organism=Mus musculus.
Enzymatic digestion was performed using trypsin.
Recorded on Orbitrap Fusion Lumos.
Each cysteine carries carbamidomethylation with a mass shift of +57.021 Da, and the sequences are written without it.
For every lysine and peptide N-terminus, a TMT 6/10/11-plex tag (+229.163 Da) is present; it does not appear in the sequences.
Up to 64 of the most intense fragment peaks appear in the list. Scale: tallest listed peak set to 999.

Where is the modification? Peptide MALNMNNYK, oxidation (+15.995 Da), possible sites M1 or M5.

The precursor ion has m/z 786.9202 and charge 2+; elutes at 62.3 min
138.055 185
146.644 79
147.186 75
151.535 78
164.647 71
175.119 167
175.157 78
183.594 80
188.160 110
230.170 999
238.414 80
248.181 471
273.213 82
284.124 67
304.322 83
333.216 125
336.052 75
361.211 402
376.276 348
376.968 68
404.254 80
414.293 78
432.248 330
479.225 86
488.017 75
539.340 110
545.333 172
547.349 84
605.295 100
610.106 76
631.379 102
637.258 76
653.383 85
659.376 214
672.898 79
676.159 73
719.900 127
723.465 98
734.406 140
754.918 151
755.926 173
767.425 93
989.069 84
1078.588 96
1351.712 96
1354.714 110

The answer is M5, corresponding to MALNM[Oxidation]NNYK. Checked against b1 at 361.211, b2 at 432.248 and b4 at 659.376: M5 fits, no fit for M1.

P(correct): 99%
Annotated peaks: whole tag = 230.170; a1 = 333.216; b1 = 361.211; y1 = 376.276; a2 = 404.254; b2 = 432.248; y2 = 539.340; b3 = 545.333; a4 = 631.379; y3 = 653.383; b4 = 659.376; precursor-CH4SO^2+ = 754.918; y4 = 767.425